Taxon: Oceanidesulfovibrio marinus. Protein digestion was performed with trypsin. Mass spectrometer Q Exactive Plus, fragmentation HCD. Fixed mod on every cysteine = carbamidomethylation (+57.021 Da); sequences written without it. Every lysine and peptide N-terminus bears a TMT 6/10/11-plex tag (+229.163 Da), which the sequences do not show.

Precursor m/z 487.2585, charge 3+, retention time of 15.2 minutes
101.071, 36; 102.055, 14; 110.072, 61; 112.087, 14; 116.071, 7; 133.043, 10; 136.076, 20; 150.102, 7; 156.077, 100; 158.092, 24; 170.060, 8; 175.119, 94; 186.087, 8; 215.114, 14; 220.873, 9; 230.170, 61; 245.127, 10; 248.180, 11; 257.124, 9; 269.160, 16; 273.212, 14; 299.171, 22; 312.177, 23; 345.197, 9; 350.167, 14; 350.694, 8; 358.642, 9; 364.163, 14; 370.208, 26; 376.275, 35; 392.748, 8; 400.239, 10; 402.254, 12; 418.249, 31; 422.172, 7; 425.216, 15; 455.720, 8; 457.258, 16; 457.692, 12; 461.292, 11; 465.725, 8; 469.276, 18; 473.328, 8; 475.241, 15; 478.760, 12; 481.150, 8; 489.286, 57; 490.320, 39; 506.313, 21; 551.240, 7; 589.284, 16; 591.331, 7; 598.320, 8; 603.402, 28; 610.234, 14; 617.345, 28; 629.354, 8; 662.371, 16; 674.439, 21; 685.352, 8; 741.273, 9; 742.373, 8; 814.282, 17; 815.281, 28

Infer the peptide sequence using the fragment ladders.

The precursor appears at m/z 487.2585 with charge 3+; its neutral mass is 1458.754 Da.

y series from the C-terminal end, starting value H2O + H+ (19.018):
y1 156.077: +137.059 = H
y2 269.160: +113.083 = L/I
y3 370.208: +101.048 = T
y4 469.276: +99.068 = V
y5 598.320: +129.044 = E
y6 685.352: +87.032 = S
y7 742.373: +57.021 = G
Remainder from the last y ion to MH+: 717.39 = a stretch of undetermined residues

b ions: N-terminus first, starting mass one proton (1.007):
b2 418.249: +417.242 = a gap that could be G + M, or S + T, after taking off the terminal +229.16
b3 489.286: +71.037 = A
b4 617.345: +128.059 = Q

From b 617.345, y 742.373 and the neutral mass: 101.05 = T

Putting the steps together: [417.242 Da]AQTGSEVTLH. This is not a full sequence. L is written for L/I.

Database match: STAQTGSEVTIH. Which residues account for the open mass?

417.242 = (tmt)-ST (calculated 417.243)
Calculated mass 1458.752 Da; observed 1458.754 Da.

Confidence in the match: 0.99
Ion assignments: {"y1": 156.08, "y2": 269.16, "y3": 370.21, "y4": 469.28, "y5": 598.32, "y6": 685.35, "y7": 742.37, "b2": 418.25, "b3": 489.29, "b4": 617.35, "b2-H2O": 400.24, "a3": 461.29, "imm. Q": 101.07, "imm. E": 102.06, "imm. H": 110.07, "intact tag": 230.17}